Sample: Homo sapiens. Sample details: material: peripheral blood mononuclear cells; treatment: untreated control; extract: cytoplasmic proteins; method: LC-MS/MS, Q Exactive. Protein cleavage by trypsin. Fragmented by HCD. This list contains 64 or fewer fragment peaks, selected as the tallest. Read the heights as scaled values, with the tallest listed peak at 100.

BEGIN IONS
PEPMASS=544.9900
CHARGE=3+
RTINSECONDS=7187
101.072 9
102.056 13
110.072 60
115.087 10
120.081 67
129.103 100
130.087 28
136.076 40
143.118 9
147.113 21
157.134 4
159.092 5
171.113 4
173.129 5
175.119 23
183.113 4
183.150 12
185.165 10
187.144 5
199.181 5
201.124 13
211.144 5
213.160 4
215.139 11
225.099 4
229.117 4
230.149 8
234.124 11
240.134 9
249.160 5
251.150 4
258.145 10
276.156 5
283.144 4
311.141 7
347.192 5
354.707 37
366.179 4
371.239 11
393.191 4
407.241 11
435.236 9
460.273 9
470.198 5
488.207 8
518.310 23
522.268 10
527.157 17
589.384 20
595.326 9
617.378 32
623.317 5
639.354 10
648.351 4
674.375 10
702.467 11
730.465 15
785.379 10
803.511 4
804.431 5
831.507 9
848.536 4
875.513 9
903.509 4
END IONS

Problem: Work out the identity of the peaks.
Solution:
| m/z | ion |
|---|---|
| 147.113 | y1+ +K |
| 276.156 | y2+ +E |
| 347.192 | y3+ +A |
| 460.273 | y4+ +L |
| 674.375 | y6+ +VD |
| 903.509 | y8+ +TK |
| 371.239 | b3+ +RTI |
| 518.310 | b4+ +F |
| 617.378 | b5+ +V |
| 730.465 | b6+ +L |
| 831.507 | b7+ +T |
| 129.103 | y1-H2O+ |
| 130.087 | y1-NH3+ |
| 258.145 | y2-H2O+ |
| 589.384 | a5+ |
| 702.467 | a6+ |
| 803.511 | a7+ |
| 102.056 | imm E |
| 120.081 | imm F |

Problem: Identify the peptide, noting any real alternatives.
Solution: RTIFVLTKVDLAEK, 90%